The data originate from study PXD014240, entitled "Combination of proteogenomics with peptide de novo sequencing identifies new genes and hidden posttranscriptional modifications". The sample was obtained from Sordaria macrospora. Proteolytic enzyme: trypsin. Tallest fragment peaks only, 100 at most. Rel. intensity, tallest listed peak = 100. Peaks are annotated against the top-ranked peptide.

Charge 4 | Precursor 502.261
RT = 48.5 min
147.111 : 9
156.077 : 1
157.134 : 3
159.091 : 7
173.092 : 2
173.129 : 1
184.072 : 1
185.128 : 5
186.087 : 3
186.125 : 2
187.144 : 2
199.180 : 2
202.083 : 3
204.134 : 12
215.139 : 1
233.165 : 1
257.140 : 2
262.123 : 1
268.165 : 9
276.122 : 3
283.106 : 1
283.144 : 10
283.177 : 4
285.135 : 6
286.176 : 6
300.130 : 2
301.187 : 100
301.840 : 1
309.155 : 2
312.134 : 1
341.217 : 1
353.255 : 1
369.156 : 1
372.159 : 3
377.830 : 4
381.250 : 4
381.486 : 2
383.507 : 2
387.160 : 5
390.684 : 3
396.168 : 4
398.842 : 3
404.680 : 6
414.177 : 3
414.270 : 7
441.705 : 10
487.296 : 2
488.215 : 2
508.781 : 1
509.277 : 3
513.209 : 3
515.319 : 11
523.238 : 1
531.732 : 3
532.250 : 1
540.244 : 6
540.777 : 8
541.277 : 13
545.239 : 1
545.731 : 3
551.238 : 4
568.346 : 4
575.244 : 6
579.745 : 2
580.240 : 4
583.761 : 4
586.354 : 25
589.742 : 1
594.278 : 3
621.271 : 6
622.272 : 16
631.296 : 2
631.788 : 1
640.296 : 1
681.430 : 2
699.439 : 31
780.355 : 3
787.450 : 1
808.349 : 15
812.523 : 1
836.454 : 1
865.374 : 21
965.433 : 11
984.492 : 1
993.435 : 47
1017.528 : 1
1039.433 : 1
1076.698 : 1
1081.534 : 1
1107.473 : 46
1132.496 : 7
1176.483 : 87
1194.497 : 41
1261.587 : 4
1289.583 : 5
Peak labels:
147.111,y1
204.134,y2
301.187,y3
414.270,y4
515.319,y5
586.354,y6
699.439,y7
812.523,y8
285.135,b2
414.177,b3
551.238,b4
276.122,b4^2+
622.272,b5
808.349,b6
404.680,b6^2+
865.374,b7
993.435,b8
1107.473,b9
1194.497,b10
398.842,b10^3+
186.125,y2-18
283.177,y3-18
568.346,y6-18
681.430,y7-18
341.217,y7-18^2+
396.168,b3-18
488.215,b8-18^2+
545.239,b9-18^2+
545.731,b9-17^2+
1176.483,b10-18
1289.583,b11-18
257.140,a2
523.238,a4
594.278,a5
780.355,a6
965.433,a8
157.134,int(IA-28)
173.092,int(AT)
184.072,int(NS-18)
185.128,int(IA)
186.087,int(GQ)
187.144,int(TI-28)
202.083,int(NS)
215.139,int(TI)
268.165,int(IPG)
286.176,int(IAT)
300.130,int(GQN)
387.160,int(GQNS)
159.091,imm W
Shortlist:
- HFEHAWGQNSIIATIPGK (very strong, 99%)
Modified residues: none | Molecular formula: C92H136N26O25 | Matched intensity: 81% | Precursor neutral mass: 2005.015 Da | Residues the ladder does not order: H1-F2